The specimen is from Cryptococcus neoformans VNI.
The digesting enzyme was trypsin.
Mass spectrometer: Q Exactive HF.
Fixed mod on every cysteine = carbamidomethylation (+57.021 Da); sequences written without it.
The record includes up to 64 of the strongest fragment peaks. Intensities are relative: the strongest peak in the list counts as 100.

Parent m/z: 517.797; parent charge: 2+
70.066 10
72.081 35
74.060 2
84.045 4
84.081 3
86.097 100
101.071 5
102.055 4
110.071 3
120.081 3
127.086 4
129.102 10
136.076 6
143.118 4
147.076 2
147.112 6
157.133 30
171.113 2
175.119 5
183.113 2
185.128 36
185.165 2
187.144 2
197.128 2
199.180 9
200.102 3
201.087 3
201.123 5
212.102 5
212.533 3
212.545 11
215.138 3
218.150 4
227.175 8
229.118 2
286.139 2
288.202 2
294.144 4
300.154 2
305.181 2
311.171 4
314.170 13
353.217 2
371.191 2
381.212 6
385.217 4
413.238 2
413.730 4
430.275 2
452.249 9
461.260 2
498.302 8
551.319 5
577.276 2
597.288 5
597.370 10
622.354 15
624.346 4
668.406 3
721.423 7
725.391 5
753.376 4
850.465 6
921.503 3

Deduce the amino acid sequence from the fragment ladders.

The uncharged mass of the precursor at m/z 517.797 (2+) is 1033.579 Da.

The y series goes from the C-terminus, and its starting value is water plus a proton (19.018):
y1 147.112: +128.094 = K
y2 218.150: +71.038 = A
y3 381.212: +163.062 = Y
y4 452.249: +71.037 = A
y5 551.319: +99.070 = V
y6 622.354: +71.035 = A
y7 721.423: +99.069 = V
y8 850.465: +129.042 = E
y9 921.503: +71.038 = A
Delta mass, final y ion to intact peptide (MH+): 113.08 = L/I

b ladder, starting at 1.007 for a proton, read from the N-terminus:
b2 185.128: +184.121 = maybe A + L/I; order not shown
b3 314.170: +129.042 = E
b4 413.238: +99.068 = V

The sequence assigned to this spectrum is IAEVAVAYAK, and its computed mass is 1033.581 Da. The steps do not tell L from I, so the letters chosen there are not shown by the ladders.

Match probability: 0.99
Fragment ions: 72.081: Imm-V; 84.045: Imm-E-H2O; 84.081: Imm-K-NH3; 86.097: Imm-L/I; 102.055: Imm-E; 129.102: y1-H2O; 136.076: Imm-Y; 143.118: internal-VA-CO; 147.112: y1; 157.133: a2; 171.113: internal-VA; 185.128: b2; 201.087: internal-AE; 201.123: y2-NH3; 218.150: y2; 229.118: internal-EV; 300.154: internal-AEV; 314.170: b3; 371.191: internal-AEVA; 381.212: y3; 413.238: b4; 452.249: y4; 551.319: y5; 622.354: y6; 721.423: y7; 850.465: y8; 921.503: y9